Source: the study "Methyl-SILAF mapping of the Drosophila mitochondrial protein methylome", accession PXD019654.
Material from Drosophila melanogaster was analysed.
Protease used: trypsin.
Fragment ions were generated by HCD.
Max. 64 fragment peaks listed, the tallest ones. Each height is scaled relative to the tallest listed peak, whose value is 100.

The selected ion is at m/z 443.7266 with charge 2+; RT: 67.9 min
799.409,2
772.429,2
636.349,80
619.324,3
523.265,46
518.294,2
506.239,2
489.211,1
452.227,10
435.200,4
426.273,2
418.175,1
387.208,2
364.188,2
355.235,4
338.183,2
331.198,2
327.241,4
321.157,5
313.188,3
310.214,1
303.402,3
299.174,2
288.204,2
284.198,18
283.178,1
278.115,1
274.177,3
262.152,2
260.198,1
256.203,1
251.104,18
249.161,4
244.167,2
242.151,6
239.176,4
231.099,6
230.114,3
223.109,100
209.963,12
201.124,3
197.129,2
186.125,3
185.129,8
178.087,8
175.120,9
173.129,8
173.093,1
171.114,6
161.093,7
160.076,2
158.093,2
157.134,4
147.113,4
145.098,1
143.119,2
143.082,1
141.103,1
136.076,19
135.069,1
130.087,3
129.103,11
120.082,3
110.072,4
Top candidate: SYLANYR, probability 99%
Modified residues: none | Calculated monoisotopic mass: 885.4345 Da | Error: +4.7 ppm | Matched intensity: 66% | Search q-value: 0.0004 | Residues the ladder does not order: none
Explained peaks: immonium Y 136.076; int(LA-CO) 157.134; y1-NH3 158.093; y1 175.120; int(LA) 185.129; a2 223.109; b2 251.104; int(NY) 278.115; int(LAN) 299.174; y2-NH3 321.157; y2 338.183; b3 364.188; y3-NH3 435.200; y3 452.227; y4-NH3 506.239; y4 523.265; y5-NH3 619.324; y5 636.349; y6 799.409